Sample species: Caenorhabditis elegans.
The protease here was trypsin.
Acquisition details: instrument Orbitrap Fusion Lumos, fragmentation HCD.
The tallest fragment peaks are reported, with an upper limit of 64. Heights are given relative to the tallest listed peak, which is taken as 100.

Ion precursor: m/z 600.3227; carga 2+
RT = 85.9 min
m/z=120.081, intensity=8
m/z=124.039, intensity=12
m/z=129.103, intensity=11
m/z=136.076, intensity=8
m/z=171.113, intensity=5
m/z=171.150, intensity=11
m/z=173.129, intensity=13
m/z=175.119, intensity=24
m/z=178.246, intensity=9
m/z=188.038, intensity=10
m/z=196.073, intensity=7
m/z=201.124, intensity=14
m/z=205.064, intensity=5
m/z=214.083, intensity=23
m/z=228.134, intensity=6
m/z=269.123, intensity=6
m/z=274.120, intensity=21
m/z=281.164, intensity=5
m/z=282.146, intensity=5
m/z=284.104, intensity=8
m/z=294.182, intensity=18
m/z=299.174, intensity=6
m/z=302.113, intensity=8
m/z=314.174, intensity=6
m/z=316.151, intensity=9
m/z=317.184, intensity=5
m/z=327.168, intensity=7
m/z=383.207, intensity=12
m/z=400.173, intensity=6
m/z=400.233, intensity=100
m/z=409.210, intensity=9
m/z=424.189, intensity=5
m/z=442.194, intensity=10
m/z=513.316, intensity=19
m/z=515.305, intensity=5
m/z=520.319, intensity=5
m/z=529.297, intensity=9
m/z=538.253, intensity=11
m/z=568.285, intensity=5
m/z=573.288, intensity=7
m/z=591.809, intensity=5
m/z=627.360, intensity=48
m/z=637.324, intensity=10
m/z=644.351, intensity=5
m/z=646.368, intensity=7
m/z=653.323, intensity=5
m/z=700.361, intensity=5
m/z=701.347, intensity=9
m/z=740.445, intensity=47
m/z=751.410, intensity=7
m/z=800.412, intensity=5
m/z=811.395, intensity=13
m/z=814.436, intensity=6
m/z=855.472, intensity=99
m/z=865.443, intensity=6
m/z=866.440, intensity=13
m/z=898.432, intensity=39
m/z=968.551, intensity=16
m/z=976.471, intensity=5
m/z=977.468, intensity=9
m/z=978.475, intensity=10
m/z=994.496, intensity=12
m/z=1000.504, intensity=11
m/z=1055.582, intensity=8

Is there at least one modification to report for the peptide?
Nope.

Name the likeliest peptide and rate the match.
1. GSSLDLNIPQR (0.99)

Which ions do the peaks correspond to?
173.129 -> int SL-CO; 175.119 -> y1+; 201.124 -> int SL; 214.083 -> b3-H2O+; 228.134 -> int LN; 316.151 -> int SLD; 327.168 -> b4-H2O+; 383.207 -> y3-NH3+; 400.233 -> y3+; 442.194 -> b5-H2O+; 513.316 -> y4+; 573.288 -> b6+; 591.809 -> p-NH3++; 627.360 -> y5+; 740.445 -> y6+; 800.412 -> b8+; 855.472 -> y7+; 968.551 -> y8+; 1055.582 -> y9+

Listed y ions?
y1, y3, y4, y5, y6, y7, y8 and y9.

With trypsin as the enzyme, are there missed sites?
The peptide contains none.

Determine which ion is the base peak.
Ion y3+ is the peak at m/z 400.233: the last 3 residues (PQR), charge 1+.

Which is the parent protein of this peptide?
Laminin-like protein epi-1 (epi-1, Q21313), residues 2699 to 2709 (other genes whose proteins hold it: 1).